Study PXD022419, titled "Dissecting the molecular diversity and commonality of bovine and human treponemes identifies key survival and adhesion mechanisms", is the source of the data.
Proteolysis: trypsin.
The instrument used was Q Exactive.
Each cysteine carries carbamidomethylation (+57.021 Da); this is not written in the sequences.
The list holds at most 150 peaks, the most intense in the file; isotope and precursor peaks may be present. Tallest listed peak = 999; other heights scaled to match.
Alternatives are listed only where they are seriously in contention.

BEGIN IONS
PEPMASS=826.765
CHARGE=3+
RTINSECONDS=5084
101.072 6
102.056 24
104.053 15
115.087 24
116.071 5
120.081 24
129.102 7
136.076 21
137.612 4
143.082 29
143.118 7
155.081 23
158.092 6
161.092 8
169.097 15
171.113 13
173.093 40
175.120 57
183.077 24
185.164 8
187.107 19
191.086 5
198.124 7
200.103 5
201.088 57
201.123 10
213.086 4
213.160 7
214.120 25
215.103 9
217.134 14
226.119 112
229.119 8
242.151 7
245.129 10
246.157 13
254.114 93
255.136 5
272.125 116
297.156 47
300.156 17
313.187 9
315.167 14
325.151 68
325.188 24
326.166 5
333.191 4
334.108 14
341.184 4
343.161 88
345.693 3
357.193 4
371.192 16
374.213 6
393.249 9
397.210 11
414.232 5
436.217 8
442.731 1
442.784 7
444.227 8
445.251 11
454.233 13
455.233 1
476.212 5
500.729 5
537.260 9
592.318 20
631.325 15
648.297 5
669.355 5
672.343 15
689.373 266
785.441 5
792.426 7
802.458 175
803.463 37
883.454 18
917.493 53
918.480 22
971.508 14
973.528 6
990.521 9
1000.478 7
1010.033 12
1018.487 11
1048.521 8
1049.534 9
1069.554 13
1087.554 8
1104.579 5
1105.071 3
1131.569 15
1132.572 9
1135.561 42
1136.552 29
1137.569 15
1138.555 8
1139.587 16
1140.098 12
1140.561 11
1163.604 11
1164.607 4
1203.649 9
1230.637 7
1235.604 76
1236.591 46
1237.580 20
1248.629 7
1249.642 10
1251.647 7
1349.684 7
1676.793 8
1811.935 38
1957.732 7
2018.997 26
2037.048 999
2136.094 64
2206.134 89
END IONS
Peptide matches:
1. EAAAVPQVETIVLSMDLPFAQAR, carrying a sodium ion in place of a proton (+21.982 Da) at an undetermined site (prob. 90%)
Assignments:
101.07 immonium Q
102.06 a1
104.05 immonium M
115.09 int. AA-CO
120.08 immonium F
143.08 int. AA
143.12 int. AV-CO
158.09 y1-NH3
171.11 int. AV
173.09 a2
175.12 y1
183.08 b2-H2O
185.16 int. IV-CO
198.12 int. PQ-CO
200.10 int. AQ
201.09 b2
201.12 int. LS
213.16 int. IV
214.12 int. AAA
217.13 int. PF-CO
226.12 int. PQ
229.12 int. DL
242.15 int. AAV
245.13 int. PF
246.16 y2
254.11 b3-H2O
272.13 b3
313.19 int. AAAV
315.17 a4
325.15 b4-H2O
325.19 int. VPQ
334.11 int. SMD
343.16 b4
357.19 y3-NH3
374.21 y3
444.23 int. PFAQ
445.25 y4
476.21 int. PQVE(na)
592.32 y5
672.34 y6-NH3
689.37 y6
785.44 y7-NH3
802.46 y7
803.46 y7 isotope
917.49 y8
1000.48 b10-H2O
1010.03 y18-H2O++
1018.49 b10
1048.52 y9
1131.57 b11
1132.57 b11 isotope
1135.56 y10
1139.59 y21++
1140.10 y21++ isotope
1230.64 b12
1248.63 y11
1249.64 y11 isotope
1811.94 y16
2037.05 y18
2136.09 y19